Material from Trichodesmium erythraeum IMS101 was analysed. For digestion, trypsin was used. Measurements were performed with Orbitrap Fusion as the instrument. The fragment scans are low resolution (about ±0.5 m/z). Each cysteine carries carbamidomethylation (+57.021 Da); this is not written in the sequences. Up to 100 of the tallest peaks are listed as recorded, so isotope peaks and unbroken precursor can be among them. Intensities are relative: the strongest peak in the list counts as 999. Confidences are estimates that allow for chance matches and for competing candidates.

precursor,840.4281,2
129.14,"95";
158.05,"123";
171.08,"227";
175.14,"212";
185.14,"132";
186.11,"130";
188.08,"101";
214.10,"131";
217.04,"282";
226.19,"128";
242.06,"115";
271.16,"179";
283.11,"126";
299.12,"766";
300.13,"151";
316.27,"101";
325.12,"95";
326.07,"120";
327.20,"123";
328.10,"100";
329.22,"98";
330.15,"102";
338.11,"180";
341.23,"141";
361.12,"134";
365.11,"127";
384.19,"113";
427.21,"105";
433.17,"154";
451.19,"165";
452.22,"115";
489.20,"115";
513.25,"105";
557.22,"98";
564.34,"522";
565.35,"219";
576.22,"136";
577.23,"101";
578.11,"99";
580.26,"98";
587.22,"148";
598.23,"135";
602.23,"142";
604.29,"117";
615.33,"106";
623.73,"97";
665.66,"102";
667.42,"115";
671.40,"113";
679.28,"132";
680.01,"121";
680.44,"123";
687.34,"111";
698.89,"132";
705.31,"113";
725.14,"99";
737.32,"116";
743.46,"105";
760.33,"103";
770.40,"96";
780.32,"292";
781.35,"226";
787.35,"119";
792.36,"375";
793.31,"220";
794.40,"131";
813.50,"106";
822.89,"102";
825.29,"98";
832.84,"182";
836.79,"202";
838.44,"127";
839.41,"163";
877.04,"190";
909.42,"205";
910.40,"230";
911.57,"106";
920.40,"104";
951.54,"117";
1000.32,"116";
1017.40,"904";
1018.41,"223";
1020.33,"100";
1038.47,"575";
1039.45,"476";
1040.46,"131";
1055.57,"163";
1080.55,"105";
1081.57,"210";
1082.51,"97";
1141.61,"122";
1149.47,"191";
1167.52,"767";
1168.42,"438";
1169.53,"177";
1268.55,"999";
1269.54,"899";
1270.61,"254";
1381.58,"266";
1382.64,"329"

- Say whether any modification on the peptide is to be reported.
  No modification to report.

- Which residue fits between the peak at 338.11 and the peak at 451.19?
  The residue matching the gap of 113.08 is leucine or isoleucine (L/I), residue mass 113.08.

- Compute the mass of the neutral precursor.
  1678.842 Da [(m/z − 1.00728) × 2].

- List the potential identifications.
  LGQLTEEETDLLYR
Estimated confidence: confident, 99%

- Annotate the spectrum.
  175.14 is y1, 338.11 is y2, 451.19 is y3, 564.34 is y4, 679.28 is y5, 780.32 is y6, 909.42 is y7, 1038.47 is y8, 1167.52 is y9, 1268.55 is y10, 1381.58 is y11, 171.08 is b2, 299.12 is b3, 513.25 is b5, 158.05 is y1-NH3, 433.17 is y3-H2O, 1149.47 is y9-H2O, 271.16 is a3, 384.19 is a4, 565.35 is y4 M+1, 1039.45 is y8 M+1, 1168.42 is y9 M+1, 1269.54 is y10 M+1

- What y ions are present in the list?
  y1, y2, y3, y4, y5, y6, y7, y8, y9, y10 and y11.

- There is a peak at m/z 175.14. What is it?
  m/z 175.14 is labelled y1, which refers to the last residue (R), charge 1+.

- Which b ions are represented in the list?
  b2, b3 and b5.